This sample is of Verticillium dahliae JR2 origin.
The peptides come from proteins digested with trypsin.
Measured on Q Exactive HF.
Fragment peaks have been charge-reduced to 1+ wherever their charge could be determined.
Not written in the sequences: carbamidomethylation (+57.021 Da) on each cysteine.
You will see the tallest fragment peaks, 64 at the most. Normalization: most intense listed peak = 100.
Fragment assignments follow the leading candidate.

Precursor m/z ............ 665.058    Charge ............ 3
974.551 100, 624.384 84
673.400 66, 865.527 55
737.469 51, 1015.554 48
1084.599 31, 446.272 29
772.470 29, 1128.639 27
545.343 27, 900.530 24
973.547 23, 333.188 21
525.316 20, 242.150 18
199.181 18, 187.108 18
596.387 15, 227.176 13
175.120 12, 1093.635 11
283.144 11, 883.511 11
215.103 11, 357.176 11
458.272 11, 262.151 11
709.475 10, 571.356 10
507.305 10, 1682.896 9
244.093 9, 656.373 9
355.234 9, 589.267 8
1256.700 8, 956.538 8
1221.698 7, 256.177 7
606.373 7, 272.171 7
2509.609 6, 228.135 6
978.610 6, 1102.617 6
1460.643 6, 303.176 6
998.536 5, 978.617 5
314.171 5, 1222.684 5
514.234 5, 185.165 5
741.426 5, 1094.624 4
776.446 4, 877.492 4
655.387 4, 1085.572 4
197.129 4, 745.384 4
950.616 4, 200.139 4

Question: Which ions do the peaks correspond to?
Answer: y1 +R = 175.120, y2 +S = 262.151, y3 +A = 333.188, y4 +L = 446.272, y5 +V = 545.343, y6 +Q = 673.400, y7 +V = 772.470, y8 +Q = 900.530, y9 +D = 1015.554, y10 +L = 1128.639, y11 +Q = 1256.700, b2 +RV = 256.177, b5 +PAT = 525.316, b6 +V = 624.384, b7 +L = 737.469, b8 +Q = 865.527, b9 +L = 978.610, b10 +D = 1093.635, b11 +Q = 1221.698, y6-H2O = 655.387, y6-NH3 = 656.373, y9-NH3 = 998.536, y14-H2O(2+) = 776.446, b5-H2O = 507.305, b6-H2O = 606.373, a6 = 596.387, a7 = 709.475, a9 = 950.616, internal-VP = 197.129, internal-QV-CO = 200.139, internal-QV = 228.135, internal-LQ = 242.150, internal-DQ = 244.093, internal-LQL = 355.234, internal-QLD = 357.176

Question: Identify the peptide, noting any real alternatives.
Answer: RVPATVLQLDQVQVLASR, 99%

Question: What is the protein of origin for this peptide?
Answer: Large ribosomal subunit protein uL3m (BJF96_g4235, A0A2J8DVU2), residues 100 to 117.

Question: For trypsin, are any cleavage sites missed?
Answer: After R1; 1 in total.

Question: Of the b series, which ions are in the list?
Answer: b2, b5, b6, b7, b8, b9, b10 and b11.